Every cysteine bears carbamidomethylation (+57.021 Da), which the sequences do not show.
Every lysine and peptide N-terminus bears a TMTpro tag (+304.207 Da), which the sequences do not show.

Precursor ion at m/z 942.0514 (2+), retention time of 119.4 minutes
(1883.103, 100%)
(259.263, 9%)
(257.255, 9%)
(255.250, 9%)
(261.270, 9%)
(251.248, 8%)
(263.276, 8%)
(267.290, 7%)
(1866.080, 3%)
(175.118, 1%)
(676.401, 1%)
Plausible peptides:
1. VTGNPLQASPVALGVR 0.60
Peak annotations: 175.118 y1, 676.401 b4, 1883.103 precursor

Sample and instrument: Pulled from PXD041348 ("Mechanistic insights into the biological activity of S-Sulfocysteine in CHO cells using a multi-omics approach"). Taxonomy: Cricetulus griseus. Digestion enzyme: trypsin. Acquisition was done on timsTOF Pro.